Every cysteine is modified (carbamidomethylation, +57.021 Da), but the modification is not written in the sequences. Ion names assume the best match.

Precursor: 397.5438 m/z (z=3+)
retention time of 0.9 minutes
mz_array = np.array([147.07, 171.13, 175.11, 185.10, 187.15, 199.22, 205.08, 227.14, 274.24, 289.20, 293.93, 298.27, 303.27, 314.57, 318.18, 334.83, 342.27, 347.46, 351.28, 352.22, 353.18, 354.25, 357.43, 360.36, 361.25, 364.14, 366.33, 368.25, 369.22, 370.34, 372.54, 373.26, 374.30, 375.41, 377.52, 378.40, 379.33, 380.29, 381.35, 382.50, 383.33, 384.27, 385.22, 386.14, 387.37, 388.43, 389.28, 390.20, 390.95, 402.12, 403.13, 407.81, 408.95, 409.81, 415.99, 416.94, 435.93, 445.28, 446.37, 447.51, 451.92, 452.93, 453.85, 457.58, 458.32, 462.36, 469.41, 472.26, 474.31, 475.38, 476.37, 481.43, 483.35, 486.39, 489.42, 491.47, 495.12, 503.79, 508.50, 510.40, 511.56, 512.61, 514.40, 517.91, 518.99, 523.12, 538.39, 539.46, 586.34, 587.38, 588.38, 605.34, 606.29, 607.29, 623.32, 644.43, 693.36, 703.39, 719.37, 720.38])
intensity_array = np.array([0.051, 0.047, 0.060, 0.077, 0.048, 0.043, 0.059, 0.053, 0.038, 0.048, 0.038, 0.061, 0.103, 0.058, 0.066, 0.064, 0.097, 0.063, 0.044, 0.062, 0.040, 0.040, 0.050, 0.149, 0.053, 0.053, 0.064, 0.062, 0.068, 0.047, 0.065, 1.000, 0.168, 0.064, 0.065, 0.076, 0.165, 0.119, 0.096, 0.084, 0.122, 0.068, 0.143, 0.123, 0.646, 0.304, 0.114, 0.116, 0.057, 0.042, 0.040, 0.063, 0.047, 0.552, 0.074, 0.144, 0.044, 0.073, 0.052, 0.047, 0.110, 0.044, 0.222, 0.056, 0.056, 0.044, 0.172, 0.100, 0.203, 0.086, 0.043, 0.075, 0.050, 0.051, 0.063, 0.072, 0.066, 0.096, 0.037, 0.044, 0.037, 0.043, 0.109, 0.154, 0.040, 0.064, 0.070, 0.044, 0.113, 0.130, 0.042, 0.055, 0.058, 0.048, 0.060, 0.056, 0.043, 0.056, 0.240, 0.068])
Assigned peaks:
* 147.07 = y1
* 185.10 = b2
* 298.27 = b3
* 303.27 = b5^2
* 360.36 = b6^2
* 373.26 = y3
* 374.30 = y3 iso1
* 409.81 = b7^2
* 445.28 = b4
* 472.26 = y4
* 503.79 = y8^2
* 586.34 = y5
* 605.34 = b5
* 719.37 = b6
* 720.38 = b6 iso1
Assignment: IALFCNVPEK (almost certain, 99%)
Modifications: only the fixed ones
Molecular formula: C54H87N13O15S
Calculated mass: 1189.6165 Da
Mass error: -5.8 ppm
Explained intensity: 30%
Neutral mass: 1189.610 Da
Residues whose order the peaks leave open: I1-A2, P8-E9

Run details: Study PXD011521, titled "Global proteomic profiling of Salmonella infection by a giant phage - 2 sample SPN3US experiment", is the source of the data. Proteins were proteolysed with trypsin. Mass spectrometer: LTQ Orbitrap Velos. Fragment m/z values are accurate only to about 0.5.